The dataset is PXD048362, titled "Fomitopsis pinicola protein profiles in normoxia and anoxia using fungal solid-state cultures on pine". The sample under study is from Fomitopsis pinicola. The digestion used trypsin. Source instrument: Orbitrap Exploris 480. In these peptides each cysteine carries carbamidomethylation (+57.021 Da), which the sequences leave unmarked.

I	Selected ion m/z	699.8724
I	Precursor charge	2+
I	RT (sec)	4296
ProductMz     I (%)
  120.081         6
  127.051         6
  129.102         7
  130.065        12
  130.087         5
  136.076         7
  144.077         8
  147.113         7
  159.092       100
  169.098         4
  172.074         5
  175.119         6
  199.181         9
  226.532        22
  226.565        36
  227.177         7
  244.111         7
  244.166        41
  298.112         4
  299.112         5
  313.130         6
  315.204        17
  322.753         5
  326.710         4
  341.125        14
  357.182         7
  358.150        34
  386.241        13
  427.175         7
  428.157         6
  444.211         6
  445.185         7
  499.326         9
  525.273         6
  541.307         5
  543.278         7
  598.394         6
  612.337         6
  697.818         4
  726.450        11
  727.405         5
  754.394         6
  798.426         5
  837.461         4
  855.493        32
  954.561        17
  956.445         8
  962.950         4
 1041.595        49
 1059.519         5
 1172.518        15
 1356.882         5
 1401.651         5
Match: NGWSVEQVLAAPK
Probability: 99%
Alternatives: none found
Precursor error: -0.0 ppm; Intensity explained: 64%; Backbone bonds with an ion: 11 of 12; Observed mass: 1397.730 Da; Residues whose order the peaks leave open: N1-G2
Fragment ions: 159.092 immonium W; 1041.595 y10; 244.166 y2; 358.150 b3; 855.493 y8; 315.204 y3; 954.561 y9; 341.125 b3-NH3; 386.241 y4; 726.450 y7; 499.326 y5; 144.077 a2; 147.113 y1; 244.111 internal GW; 445.185 b4; 427.175 b4-H2O; 129.102 y1-H2O; 444.211 internal SVEQ; 428.157 b4-NH3; 598.394 y6; 130.087 y1-NH3; 172.074 b2; 169.098 internal AP